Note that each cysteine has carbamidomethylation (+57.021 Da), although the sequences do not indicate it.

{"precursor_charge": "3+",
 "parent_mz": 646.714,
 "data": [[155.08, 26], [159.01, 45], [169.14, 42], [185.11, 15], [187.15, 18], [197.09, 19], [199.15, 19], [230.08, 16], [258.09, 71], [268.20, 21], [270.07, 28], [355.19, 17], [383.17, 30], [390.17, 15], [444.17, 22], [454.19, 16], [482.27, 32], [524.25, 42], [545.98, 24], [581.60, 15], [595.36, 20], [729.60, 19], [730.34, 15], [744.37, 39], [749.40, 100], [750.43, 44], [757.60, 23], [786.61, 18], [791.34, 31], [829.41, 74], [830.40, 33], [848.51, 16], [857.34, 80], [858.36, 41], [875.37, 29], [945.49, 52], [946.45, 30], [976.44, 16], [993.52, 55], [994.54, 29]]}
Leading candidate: R(+10.01)IEDYGLK(+8.01)PVPGDLVLK(+8.01) - near certain, 99%
Formula: C70[13C]18H146N14[15N]8O25
Calculated monoisotopic mass: 1937.1196 Da
Bond coverage: 11 of 16
Observed mass: 1937.120 Da
Order not fixed by the main ion series: R1-D4, Y5-G6, P11-G12
Peak assignments:
749.40: y7
857.34: b7
993.52: b8
945.49: y9
750.43: y7 isotope
524.25: b4
858.36: b7 isotope
744.37: b6
946.45: y9 isotope
994.54: b8 isotope
155.08: y1
545.98: b9^2+
268.20: y2
595.36: y5
786.61: b14^2+
848.51: y8
976.44: b8-NH3
730.34: b13^2+

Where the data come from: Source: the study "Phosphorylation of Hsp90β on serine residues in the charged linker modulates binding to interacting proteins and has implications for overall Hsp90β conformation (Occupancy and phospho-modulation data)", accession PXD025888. The sample under study is from Homo sapiens. Instrument for these spectra: Orbitrap Fusion. Fragment tolerance: 0.5 m/z.